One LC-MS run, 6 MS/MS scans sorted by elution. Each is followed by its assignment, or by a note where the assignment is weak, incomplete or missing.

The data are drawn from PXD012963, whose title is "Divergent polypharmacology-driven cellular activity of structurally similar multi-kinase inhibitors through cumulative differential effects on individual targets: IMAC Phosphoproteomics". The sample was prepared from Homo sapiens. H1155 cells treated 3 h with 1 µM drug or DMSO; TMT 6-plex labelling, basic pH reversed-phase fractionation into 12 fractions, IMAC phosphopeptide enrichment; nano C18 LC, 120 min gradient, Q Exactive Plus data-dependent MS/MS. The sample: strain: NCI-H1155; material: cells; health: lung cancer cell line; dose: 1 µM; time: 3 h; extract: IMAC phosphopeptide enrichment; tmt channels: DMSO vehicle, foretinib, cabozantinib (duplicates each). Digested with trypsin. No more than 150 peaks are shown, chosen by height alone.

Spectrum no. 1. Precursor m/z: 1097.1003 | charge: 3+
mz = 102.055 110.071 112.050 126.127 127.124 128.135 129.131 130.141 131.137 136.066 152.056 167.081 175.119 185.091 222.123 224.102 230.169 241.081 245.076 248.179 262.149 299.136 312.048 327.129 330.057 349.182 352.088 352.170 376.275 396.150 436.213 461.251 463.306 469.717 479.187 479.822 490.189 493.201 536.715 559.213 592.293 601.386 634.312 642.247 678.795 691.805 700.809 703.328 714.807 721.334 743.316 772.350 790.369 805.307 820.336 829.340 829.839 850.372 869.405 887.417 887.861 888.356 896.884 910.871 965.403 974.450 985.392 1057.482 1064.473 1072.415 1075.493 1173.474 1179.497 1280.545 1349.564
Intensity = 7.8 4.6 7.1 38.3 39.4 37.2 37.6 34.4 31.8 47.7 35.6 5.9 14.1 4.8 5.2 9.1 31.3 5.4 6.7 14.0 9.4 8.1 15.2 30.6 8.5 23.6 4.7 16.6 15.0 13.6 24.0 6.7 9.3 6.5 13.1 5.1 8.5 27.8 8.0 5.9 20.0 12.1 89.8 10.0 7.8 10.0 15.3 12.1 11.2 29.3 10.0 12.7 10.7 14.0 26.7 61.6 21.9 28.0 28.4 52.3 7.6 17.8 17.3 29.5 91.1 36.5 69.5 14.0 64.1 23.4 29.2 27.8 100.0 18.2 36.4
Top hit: (tmt)-SGSMEEDVDT(ph)SP(ox)GGDYYTSPS(ph)SPTSSSR via the M+1 peak
How sure: 99%
Calculated monoisotopic mass: 3287.2577 Da | Backbone bonds with an ion: 15 of 27 | Organism: Homo sapiens
Interpreted peaks:
175.119 → y1
262.149 → y2
349.182 → y3
436.213 → y4
634.312 → y6
985.392 → y9
493.201 → y9²⁺
1072.415 → y10
536.715 → y10²⁺
1173.474 → y11
461.251 → b3
592.293 → b4
721.334 → b5
850.372 → b6
965.403 → b7
1064.473 → b8
1179.497 → b9
352.170 → y7-H2O²⁺
790.369 → y8-H3PO4
887.417 → y9-H3PO4
974.450 → y10-H3PO4
1075.493 → y11-H3PO4
703.328 → b5-H2O
1349.564 → b11-H3PO4
167.081 → int SP-H2O
185.091 → int SP
245.076 → int ED
352.088 → int SPS(ph)
102.055 → imm. E
230.169 → whole tag
126.127 → tag reporter
127.124 → tag reporter
128.135 → tag reporter
129.131 → tag reporter
130.141 → tag reporter
131.137 → tag reporter

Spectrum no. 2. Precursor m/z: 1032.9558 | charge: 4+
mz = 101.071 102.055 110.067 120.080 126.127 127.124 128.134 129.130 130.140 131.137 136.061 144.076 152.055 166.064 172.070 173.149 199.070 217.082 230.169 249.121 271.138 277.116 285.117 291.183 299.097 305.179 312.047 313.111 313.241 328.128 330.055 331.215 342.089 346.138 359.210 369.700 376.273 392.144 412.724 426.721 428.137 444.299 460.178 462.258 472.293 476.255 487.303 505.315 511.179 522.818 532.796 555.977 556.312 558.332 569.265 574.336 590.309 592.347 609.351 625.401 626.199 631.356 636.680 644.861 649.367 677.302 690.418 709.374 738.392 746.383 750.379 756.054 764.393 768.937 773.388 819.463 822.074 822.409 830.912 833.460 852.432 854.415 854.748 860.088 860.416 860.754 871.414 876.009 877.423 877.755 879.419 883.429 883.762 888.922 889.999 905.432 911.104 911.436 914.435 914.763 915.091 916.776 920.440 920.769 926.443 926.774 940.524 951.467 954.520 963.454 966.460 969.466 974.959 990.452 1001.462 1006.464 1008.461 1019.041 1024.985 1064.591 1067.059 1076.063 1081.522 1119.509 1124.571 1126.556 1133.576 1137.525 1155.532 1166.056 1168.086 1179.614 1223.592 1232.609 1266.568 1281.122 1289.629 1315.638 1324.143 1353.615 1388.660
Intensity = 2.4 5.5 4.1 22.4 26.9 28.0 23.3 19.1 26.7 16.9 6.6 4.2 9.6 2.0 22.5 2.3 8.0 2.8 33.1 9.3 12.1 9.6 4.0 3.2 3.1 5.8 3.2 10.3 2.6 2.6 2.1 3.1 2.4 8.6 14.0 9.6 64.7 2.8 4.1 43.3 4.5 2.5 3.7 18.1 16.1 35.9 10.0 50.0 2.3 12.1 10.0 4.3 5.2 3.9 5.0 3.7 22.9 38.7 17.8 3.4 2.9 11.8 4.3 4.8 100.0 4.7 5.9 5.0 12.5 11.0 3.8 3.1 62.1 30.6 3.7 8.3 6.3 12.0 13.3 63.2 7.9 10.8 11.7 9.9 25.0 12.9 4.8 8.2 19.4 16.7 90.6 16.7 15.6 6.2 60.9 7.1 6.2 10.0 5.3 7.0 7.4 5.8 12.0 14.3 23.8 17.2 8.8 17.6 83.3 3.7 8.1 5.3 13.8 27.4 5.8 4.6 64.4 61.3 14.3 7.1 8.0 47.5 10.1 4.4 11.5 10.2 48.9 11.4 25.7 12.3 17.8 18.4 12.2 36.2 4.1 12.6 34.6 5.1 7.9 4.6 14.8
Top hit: (tmt)-ELHENVLDK(tmt)ELEENDS(ph)ENS(ph)EFEDDGSEK(tmt) via the M+2 peak
How sure: 85%
Also possible: (tmt)-ELHENVLDK(tmt)ELEENDS(ph)EN(deam)S(ph)EFEDDGSEK(tmt) via the M+1 peak, 15%
A deamidated peptide is hard to tell from a heavier isotope of the unmodified one.
Calculated monoisotopic mass: 4125.8073 Da | Backbone bonds with an ion: 23 of 27 | Organism: Homo sapiens
Interpreted peaks (best match):
376.273 → y1
505.315 → y2
592.347 → y3
649.367 → y4
764.393 → y5
879.419 → y6
1008.461 → y7
1155.532 → y8
359.210 → b1
472.293 → b2
609.351 → b3
305.179 → b3²⁺
738.392 → b4
369.700 → b4²⁺
852.432 → b5
426.721 → b5²⁺
476.255 → b6²⁺
1064.591 → b7
532.796 → b7²⁺
1179.614 → b8
590.309 → b8²⁺
768.937 → b9²⁺
833.460 → b10²⁺
555.977 → b10³⁺
889.999 → b11²⁺
954.520 → b12²⁺
636.680 → b12³⁺
1019.041 → b13²⁺
1076.063 → b14²⁺
1133.576 → b15²⁺
756.054 → b15³⁺
487.303 → y2-H2O
574.336 → y3-H2O
631.356 → y4-H2O
746.383 → y5-H2O
990.452 → y7-H2O
1137.525 → y8-H2O
569.265 → y8-H2O²⁺
1266.568 → y9-H2O
677.302 → y10-H3PO4²⁺
1067.059 → b14-H2O²⁺
1124.571 → b15-H2O²⁺
1168.086 → b16-H3PO4²⁺
1232.609 → b17-H3PO4²⁺
1289.629 → b18-H3PO4²⁺
331.215 → a1
444.299 → a2
199.070 → int SE-H2O
217.082 → int SE
249.121 → int EF-CO
277.116 → int EF
392.144 → int FED
102.055 → imm. E
120.080 → imm. F
230.169 → whole tag
126.127 → tag reporter
127.124 → tag reporter
128.134 → tag reporter
129.130 → tag reporter
130.140 → tag reporter
131.137 → tag reporter
556.312 → b10³⁺ M+1

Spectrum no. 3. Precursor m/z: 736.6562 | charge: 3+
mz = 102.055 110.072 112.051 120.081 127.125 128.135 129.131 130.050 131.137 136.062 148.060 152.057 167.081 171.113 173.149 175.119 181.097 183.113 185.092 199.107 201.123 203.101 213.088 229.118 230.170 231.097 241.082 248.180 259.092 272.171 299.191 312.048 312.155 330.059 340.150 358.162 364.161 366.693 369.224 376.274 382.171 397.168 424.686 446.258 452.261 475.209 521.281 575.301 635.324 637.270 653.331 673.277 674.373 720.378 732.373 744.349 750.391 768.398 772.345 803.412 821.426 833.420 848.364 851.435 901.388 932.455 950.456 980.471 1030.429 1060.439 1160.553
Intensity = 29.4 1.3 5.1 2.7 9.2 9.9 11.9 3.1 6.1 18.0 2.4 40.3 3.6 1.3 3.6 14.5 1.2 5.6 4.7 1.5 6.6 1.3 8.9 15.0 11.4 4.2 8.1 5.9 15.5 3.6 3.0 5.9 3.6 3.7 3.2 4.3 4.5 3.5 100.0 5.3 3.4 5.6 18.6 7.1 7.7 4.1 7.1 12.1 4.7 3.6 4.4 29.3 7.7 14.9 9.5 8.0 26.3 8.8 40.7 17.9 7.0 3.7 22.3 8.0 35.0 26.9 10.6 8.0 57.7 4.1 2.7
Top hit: (tmt)-S(ph)FEVEEVETPNST(ph)PPR via the M+1 peak
How sure: 95%
Calculated monoisotopic mass: 2205.9435 Da | Backbone bonds with an ion: 11 of 15 | Organism: Homo sapiens
Interpreted peaks:
175.119 → y1
272.171 → y2
369.224 → y3
637.270 → y5
848.364 → y7
424.686 → y7²⁺
475.209 → y8²⁺
397.168 → b1
673.277 → b3
772.345 → b4
901.388 → b5
1030.429 → b6
452.261 → y4-H3PO4
653.331 → y6-H3PO4
750.391 → y7-H3PO4
851.435 → y8-H3PO4
980.471 → y9-H3PO4
1060.439 → y9-H2O
446.258 → b2-H3PO4
575.301 → b3-H3PO4
674.373 → b4-H3PO4
803.412 → b5-H3PO4
932.455 → b6-H3PO4
744.349 → a4
171.113 → int TP-CO
181.097 → int TP-H2O
199.107 → int TP
201.123 → int EV-CO
203.101 → int ET-CO
213.088 → int ET-H2O
229.118 → int EV
231.097 → int ET
241.082 → int EE-H2O
259.092 → int EE
340.150 → int EVE-H2O
358.162 → int EVE
102.055 → imm. E
120.081 → imm. F
230.170 → whole tag
127.125 → tag reporter
128.135 → tag reporter
129.131 → tag reporter
131.137 → tag reporter

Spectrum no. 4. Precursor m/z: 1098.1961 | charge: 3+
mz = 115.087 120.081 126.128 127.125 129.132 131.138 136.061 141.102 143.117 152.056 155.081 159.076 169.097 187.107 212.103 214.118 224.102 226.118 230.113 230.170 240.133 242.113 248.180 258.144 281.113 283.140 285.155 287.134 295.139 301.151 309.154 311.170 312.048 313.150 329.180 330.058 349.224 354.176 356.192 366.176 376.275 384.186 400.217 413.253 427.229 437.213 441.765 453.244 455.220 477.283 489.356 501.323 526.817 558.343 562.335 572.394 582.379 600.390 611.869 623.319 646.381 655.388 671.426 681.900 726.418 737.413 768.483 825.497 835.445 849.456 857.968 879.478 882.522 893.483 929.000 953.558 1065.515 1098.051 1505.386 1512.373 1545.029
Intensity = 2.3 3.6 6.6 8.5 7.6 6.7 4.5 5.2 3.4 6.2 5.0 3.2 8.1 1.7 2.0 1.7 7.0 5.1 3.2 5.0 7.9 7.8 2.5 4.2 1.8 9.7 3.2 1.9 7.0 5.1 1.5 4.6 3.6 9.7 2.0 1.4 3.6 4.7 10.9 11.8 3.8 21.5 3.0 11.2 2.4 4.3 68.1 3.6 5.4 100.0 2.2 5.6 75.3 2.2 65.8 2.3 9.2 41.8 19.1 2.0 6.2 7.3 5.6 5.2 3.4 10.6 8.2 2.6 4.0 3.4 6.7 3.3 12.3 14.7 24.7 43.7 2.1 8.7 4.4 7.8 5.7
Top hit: no reliable match

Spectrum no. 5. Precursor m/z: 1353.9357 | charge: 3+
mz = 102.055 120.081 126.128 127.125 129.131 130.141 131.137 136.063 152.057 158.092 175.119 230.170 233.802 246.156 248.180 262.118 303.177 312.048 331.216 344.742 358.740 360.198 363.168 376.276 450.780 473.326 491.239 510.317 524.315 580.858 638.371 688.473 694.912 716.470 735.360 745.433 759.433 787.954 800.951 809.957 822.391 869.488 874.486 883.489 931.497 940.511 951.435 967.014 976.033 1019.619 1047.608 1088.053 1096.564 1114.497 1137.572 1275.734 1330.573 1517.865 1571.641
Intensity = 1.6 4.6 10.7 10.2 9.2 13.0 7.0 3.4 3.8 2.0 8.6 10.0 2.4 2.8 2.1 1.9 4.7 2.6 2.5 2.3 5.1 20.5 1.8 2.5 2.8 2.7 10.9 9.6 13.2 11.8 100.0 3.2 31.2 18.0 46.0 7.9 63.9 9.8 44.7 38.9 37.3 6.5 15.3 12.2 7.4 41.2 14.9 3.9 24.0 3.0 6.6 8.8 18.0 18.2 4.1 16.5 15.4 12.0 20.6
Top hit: (tmt)-EK(tmt)PSFIDLETFNAGS(ph)DVGS(ph)DSEYESPFMGGAR via the M+2 peak
How sure: 95%
Calculated monoisotopic mass: 4056.7783 Da | Backbone bonds with an ion: 21 of 31 | Organism: Homo sapiens
Interpreted peaks:
175.119 → y1
246.156 → y2
303.177 → y3
360.198 → y4
491.239 → y5
735.360 → y7
822.391 → y8
951.435 → y9
1114.497 → y10
1330.573 → y12
716.470 → b2
358.740 → b2²⁺
450.780 → b4²⁺
524.315 → b5²⁺
580.858 → b6²⁺
1275.734 → b7
638.371 → b7²⁺
694.912 → b8²⁺
1517.865 → b9
759.433 → b9²⁺
809.957 → b10²⁺
883.489 → b11²⁺
940.511 → b12²⁺
976.033 → b13²⁺
158.092 → y1-NH3
1571.641 → y15-H3PO4
800.951 → b10-H2O²⁺
874.486 → b11-H2O²⁺
1096.564 → b16-H3PO4²⁺
331.216 → a1
688.473 → a2
262.118 → int FN
363.168 → int TFN
102.055 → imm. E
120.081 → imm. F
230.170 → whole tag
126.128 → tag reporter
127.125 → tag reporter
129.131 → tag reporter
130.141 → tag reporter
131.137 → tag reporter

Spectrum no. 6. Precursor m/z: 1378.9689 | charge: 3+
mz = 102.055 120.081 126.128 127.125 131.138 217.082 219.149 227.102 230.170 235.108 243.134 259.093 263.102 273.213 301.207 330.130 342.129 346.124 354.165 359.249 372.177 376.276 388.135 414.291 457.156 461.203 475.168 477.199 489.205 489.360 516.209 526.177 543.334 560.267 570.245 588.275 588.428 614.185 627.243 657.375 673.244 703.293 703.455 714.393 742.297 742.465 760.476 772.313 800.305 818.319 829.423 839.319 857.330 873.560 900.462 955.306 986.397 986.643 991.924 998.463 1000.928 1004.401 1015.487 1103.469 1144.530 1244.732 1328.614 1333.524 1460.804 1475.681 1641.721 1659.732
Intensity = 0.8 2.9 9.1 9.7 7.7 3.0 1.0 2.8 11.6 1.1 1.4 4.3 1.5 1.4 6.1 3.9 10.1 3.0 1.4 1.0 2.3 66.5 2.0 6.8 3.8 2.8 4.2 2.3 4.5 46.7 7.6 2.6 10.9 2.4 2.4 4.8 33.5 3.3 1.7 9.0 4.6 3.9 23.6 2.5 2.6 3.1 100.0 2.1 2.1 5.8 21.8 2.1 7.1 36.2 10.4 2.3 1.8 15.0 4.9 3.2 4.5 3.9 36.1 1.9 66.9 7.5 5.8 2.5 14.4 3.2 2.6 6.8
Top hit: (tmt)-ALENGDADEPSFS(ph)DPEDFVDDVSEEELLGDVLK(tmt) via the M+1 peak
How sure: 98%
Calculated monoisotopic mass: 4132.8819 Da | Backbone bonds with an ion: 20 of 32 | Organism: Homo sapiens
Interpreted peaks:
376.276 → y1
489.360 → y2
588.428 → y3
703.455 → y4
760.476 → y5
873.560 → y6
986.643 → y7
1244.732 → y9
1460.804 → y11
301.207 → b1
414.291 → b2
543.334 → b3
657.375 → b4
714.393 → b5
829.423 → b6
900.462 → b7
1015.487 → b8
1144.530 → b9
1328.614 → b11
1475.681 → b12
359.249 → y1-NH3
742.465 → y5-H2O
998.463 → b8-NH3
1659.732 → b14-H3PO4
273.213 → a1
217.082 → int SE
227.102 → int EP
235.108 → int SF
243.134 → int LE
259.093 → int EE
263.102 → int DF
330.130 → int VDD
342.129 → int DEP
346.124 → int SEE
354.165 → int EEL-H2O
372.177 → int EEL
388.135 → int EEE
457.156 → int DPED
461.203 → int EPSF
475.168 → int SEEE
477.199 → int DFVD
614.185 → int PSFS(ph)D
703.293 → int PEDFVD
102.055 → imm. E
120.081 → imm. F
230.170 → whole tag
126.128 → tag reporter
127.125 → tag reporter
131.138 → tag reporter